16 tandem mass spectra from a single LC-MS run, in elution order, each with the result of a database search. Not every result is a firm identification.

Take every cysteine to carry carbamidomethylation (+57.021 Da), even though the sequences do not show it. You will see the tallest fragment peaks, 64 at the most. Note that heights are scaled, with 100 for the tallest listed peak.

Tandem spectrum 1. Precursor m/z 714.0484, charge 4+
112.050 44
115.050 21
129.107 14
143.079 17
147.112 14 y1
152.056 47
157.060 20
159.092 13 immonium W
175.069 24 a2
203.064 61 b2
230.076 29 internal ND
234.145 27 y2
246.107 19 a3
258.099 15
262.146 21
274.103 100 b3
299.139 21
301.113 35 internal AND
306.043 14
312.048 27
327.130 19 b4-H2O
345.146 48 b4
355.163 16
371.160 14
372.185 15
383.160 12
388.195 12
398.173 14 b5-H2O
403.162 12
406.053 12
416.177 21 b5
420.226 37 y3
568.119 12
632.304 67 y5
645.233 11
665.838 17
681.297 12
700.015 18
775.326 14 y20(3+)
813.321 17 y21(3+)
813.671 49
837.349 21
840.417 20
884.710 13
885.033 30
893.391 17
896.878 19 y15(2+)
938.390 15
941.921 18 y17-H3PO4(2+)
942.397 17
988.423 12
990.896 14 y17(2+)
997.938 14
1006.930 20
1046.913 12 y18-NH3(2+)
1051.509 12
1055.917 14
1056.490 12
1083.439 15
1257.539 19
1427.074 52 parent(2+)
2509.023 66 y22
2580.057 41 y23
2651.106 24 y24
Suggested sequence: SDAAANDVETSGEHNRPDTSS[Phospho]PDWSK, probability 0.55; SDAAANDVETSGEHNRPDTS[Phospho]SPDWSK, probability 0.15; SDAAANDVETSGEHNRPDT[Phospho]SSPDWSK, probability 0.10
Same sequence; the site is what is uncertain.

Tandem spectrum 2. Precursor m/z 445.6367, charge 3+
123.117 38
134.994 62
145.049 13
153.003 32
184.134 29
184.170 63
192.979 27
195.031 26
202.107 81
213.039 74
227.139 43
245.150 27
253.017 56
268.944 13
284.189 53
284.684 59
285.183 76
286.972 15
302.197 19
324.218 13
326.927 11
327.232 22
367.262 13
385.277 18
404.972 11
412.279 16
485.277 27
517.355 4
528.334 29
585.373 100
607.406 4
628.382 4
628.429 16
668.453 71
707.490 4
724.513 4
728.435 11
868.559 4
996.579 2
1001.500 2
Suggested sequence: no reliable match

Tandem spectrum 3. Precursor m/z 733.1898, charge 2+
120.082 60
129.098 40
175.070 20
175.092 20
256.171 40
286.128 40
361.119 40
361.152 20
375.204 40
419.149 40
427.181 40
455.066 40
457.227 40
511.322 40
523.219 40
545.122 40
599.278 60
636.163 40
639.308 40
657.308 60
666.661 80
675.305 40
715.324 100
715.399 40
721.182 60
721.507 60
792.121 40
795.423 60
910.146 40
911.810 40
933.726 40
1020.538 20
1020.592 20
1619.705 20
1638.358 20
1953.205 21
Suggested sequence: no reliable match

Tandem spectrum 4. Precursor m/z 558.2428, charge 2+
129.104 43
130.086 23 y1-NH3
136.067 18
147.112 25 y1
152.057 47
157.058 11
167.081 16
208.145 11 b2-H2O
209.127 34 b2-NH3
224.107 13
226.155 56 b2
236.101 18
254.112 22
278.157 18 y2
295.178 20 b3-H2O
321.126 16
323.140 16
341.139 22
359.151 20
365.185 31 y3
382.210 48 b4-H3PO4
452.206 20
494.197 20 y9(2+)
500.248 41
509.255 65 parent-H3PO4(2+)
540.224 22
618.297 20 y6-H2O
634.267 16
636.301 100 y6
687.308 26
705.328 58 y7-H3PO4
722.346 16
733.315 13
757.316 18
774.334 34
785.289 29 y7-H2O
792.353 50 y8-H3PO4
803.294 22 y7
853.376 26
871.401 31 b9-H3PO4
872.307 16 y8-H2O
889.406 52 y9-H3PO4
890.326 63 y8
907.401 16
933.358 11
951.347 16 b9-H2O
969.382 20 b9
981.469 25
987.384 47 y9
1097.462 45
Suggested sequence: KPSS[Phospho]PSSSMK, probability 0.80; KPS[Phospho]SPSSSMK, probability 0.15
Same sequence; the site is what is uncertain.

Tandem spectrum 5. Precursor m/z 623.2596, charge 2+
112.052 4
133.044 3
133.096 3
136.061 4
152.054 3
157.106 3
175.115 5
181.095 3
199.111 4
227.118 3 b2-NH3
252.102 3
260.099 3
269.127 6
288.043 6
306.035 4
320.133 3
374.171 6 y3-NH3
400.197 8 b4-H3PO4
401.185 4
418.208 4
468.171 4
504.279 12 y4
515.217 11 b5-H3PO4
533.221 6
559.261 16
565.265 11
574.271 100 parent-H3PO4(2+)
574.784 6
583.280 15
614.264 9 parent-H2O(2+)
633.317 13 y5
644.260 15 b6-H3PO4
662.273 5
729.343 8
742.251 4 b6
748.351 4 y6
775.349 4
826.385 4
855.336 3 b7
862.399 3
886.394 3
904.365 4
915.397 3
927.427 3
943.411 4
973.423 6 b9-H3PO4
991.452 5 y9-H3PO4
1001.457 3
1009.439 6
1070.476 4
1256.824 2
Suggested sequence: RSSS[Phospho]DEISER, probability 0.60; RSS[Phospho]SDEISER, probability 0.20; RS[Phospho]SSDEISER, probability 0.20
Same sequence; the site is what is uncertain.

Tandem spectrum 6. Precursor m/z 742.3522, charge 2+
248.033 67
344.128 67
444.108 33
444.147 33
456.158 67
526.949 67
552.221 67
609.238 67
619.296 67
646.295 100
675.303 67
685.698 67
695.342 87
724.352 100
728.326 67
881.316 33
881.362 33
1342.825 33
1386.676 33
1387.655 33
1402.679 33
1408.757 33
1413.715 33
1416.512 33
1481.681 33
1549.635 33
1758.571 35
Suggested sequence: unknown

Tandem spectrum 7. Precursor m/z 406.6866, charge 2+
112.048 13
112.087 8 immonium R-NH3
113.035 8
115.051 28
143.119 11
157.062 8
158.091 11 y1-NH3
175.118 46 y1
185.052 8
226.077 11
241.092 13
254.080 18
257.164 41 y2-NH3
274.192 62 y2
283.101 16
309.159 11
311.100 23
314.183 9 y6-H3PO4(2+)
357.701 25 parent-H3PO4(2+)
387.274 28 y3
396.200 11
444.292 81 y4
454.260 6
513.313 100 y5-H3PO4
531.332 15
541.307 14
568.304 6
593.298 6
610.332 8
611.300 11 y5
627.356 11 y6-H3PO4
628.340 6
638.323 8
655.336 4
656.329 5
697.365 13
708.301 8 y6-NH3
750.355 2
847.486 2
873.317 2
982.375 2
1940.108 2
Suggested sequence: SNS[Phospho]GIVR, probability 0.95

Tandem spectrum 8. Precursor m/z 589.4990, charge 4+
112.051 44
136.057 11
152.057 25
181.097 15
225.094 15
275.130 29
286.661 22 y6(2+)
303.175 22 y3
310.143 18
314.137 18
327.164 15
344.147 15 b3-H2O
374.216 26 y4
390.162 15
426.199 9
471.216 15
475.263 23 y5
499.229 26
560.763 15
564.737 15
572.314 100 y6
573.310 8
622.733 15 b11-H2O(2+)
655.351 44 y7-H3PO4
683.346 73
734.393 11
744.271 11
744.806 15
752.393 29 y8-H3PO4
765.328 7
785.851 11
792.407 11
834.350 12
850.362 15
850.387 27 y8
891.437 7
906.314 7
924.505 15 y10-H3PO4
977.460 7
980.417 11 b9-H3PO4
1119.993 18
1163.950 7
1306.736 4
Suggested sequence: HSHHHSSST[Phospho]PSAATPT[Phospho]PTAGAR, probability 0.25; HSHHHS[Phospho]SSTPSAATPT[Phospho]PTAGAR, probability 0.10; HSHHHSSS[Phospho]TPSAATPT[Phospho]PTAGAR, probability 0.10; HS[Phospho]HHHSSSTPSAATPT[Phospho]PTAGAR, probability 0.10
Same sequence; the site is what is uncertain.

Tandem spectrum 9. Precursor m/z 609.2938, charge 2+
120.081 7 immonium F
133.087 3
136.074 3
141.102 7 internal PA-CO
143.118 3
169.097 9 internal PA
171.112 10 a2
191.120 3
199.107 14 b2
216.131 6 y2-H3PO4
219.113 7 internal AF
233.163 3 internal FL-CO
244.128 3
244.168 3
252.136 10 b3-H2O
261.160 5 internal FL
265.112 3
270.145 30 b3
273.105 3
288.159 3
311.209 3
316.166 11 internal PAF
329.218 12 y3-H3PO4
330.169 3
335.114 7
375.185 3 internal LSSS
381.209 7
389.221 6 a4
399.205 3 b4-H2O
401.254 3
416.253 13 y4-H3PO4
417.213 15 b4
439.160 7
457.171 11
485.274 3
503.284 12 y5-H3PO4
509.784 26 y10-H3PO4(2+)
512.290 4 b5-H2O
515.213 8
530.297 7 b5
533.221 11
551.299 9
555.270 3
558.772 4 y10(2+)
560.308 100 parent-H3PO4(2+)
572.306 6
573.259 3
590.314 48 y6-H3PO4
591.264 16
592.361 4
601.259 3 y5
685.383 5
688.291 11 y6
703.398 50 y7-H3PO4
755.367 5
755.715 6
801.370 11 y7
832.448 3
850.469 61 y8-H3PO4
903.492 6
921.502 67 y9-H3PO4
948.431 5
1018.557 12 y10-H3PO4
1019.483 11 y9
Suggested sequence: TPAFLSSSLS[Phospho]K, probability 0.98

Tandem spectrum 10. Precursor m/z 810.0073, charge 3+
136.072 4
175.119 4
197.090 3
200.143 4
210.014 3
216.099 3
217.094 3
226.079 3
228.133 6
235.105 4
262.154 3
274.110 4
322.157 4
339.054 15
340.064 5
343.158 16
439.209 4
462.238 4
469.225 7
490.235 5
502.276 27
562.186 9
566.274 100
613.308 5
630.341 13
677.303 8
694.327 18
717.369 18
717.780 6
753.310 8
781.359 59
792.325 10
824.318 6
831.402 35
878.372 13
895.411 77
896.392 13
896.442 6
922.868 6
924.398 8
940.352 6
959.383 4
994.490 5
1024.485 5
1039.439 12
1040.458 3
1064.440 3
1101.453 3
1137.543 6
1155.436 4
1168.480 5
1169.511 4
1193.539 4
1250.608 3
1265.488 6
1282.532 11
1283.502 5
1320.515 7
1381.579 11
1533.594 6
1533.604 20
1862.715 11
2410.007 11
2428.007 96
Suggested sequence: no peptide assigned

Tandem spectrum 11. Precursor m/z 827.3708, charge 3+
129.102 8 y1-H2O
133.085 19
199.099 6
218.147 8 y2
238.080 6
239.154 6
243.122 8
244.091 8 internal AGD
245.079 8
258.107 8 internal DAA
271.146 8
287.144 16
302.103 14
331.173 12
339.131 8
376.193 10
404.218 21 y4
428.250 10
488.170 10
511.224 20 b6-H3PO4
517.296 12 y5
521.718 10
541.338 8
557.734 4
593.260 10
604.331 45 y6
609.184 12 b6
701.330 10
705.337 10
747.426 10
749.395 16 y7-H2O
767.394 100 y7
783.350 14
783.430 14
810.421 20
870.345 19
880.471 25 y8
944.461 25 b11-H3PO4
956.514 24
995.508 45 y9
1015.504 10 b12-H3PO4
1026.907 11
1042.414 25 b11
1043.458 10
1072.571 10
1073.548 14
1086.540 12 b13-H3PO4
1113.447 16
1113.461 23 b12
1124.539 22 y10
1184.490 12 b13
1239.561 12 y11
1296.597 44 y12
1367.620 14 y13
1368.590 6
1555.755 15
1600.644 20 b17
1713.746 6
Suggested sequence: TAPDGS[Phospho]PPPAAAAGDEDIYSIDAAK, probability 0.95; T[Phospho]APDGSPPPAAAAGDEDIYSIDAAK, probability 0.05
Same sequence; the site is what is uncertain.

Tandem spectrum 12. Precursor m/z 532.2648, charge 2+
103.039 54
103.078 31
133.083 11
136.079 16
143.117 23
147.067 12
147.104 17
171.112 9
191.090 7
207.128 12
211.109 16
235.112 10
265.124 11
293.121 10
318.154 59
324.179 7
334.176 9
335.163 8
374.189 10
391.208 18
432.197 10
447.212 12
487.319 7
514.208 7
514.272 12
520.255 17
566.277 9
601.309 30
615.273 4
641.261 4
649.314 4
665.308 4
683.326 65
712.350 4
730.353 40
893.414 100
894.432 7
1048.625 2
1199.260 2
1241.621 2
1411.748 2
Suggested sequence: no peptide assigned

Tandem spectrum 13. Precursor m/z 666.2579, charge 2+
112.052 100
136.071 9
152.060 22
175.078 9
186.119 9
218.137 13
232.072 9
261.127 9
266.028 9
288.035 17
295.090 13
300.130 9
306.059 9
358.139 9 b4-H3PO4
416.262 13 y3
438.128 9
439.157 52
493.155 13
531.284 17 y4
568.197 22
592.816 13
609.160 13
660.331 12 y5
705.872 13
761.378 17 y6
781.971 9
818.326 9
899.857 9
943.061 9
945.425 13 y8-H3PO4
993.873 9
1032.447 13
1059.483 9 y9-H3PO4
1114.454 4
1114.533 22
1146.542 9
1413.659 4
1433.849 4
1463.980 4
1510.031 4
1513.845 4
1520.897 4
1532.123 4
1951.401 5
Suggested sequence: SSNS[Phospho]DTEDLQR, probability 0.95

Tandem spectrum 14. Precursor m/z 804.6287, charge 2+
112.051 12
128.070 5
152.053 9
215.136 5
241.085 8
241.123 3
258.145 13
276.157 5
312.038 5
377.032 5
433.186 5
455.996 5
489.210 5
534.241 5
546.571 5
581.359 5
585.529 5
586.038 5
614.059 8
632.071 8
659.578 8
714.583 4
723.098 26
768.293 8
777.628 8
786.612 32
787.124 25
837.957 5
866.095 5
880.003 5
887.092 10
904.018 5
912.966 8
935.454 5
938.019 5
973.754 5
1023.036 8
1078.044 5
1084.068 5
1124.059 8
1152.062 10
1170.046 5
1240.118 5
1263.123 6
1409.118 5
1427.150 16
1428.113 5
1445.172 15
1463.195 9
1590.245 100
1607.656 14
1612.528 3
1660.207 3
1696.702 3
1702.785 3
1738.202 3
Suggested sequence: unassigned

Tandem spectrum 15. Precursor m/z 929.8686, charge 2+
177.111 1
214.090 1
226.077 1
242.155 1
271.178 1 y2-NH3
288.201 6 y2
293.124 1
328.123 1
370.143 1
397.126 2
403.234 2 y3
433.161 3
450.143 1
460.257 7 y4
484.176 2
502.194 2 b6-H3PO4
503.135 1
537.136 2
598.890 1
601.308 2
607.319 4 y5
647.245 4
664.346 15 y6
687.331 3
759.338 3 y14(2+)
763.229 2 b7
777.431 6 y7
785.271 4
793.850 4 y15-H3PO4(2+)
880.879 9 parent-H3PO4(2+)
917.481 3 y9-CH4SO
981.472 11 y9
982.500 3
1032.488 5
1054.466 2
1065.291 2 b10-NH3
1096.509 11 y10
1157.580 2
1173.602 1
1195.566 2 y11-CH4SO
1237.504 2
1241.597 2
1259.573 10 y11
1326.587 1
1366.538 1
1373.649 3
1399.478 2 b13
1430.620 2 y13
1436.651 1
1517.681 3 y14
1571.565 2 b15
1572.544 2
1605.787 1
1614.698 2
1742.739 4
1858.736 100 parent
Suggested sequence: SSS[Phospho]SGNYDGM[Oxidation]LGFGDLR, probability 0.55; S[Phospho]SSSGNYDGM[Oxidation]LGFGDLR, probability 0.20; SS[Phospho]SSGNYDGM[Oxidation]LGFGDLR, probability 0.15
Same sequence; the site is what is uncertain.

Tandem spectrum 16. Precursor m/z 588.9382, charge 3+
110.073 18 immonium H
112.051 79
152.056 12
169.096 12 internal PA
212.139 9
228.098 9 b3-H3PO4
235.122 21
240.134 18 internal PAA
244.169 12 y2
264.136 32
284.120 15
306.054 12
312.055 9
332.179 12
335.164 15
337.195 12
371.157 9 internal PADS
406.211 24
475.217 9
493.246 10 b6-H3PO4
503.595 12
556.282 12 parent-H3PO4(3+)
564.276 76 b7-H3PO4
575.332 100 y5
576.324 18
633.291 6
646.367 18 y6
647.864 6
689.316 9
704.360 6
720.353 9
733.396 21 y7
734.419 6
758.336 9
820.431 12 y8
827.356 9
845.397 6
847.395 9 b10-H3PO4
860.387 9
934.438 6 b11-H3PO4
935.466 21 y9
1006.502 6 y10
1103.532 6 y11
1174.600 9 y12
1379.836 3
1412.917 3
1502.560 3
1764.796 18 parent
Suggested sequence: SAS[Phospho]PPAAPADSSAPPHPK, probability 0.60; S[Phospho]ASPPAAPADSSAPPHPK, probability 0.35
Same sequence; the site is what is uncertain.

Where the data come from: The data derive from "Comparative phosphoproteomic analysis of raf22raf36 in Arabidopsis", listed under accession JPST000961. Origin (species): Arabidopsis thaliana. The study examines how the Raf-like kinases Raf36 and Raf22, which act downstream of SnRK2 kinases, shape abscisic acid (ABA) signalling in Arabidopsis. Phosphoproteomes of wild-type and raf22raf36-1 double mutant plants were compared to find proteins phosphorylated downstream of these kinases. For digestion, trypsin was used. Spectrometer: TripleTOF 5600.